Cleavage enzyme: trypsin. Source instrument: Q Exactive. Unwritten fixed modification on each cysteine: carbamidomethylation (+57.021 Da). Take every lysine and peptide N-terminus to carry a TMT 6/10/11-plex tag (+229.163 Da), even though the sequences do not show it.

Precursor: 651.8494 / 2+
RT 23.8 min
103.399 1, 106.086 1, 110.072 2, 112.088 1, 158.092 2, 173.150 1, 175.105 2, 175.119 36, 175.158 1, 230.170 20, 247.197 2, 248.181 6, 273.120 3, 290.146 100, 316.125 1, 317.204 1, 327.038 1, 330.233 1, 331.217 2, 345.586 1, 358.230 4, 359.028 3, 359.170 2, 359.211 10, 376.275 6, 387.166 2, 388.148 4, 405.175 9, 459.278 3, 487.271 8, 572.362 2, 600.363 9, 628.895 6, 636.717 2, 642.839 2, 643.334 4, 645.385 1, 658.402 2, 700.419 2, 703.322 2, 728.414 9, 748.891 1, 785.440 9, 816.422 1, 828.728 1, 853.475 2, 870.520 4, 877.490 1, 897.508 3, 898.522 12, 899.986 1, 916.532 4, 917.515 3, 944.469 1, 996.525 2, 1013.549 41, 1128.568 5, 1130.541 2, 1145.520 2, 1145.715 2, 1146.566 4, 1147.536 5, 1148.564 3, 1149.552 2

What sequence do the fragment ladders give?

For precursor m/z 651.8494 and charge 2+: neutral mass 1301.684 Da.

Reading the y ions from the C-terminus, with water plus a proton (19.018) as the start:
y1 175.119: +156.101 = R
y2 290.146: +115.027 = D
y3 405.175: +115.029 = a mass that would fit D
y ion 816.422: +411.247 = a gap, left open
y ion 944.469: +128.047 = Q
Beyond the last y ion, up to the whole peptide (MH+): 358.22 = E with the terminal +229.16

For the b series, read from the N-terminus and start from a proton (1.007):
b1 359.211: +358.204 = E with the terminal +229.16
b2 487.271: +128.060 = Q
b3 600.363: +113.092 = L/I
b4 728.414: +128.051 = Q
b5 785.440: +57.026 = G
b6 898.522: +113.082 = L/I
b7 1013.549: +115.027 = a mass that would fit D
b8 1128.568: +115.019 = D
From the final b ion to the whole peptide (MH+ minus water): 156.11 = R

Partial sequence: EQLQGL[115.027]DR. Mass does not tell L from I, so L stands for either.

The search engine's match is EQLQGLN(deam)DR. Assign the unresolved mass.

N(deam) accounts for the 115.027 gap (calc. 115.027).
Its calculated mass is 1301.678 Da, and the precursor gives 1301.684.

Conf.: 99%
Assigned peaks:
112.088 imm R-NH3
158.092 y1-NH3+
175.119 y1+
230.170 whole tag
273.120 y2-NH3+
290.146 y2+
331.217 a1+
359.211 b1+
387.166 y3-H2O+
388.148 y3-NH3+
405.175 y3+
459.278 a2+
487.271 b2+
572.362 a3+
600.363 b3+
642.839 precursor-H2O++
643.334 precursor-NH3++
700.419 a4+
728.414 b4+
785.440 b5+
816.422 y7+
870.520 a6+
898.522 b6+
944.469 y8+
996.525 b7-NH3+
1013.549 b7+
1128.568 b8+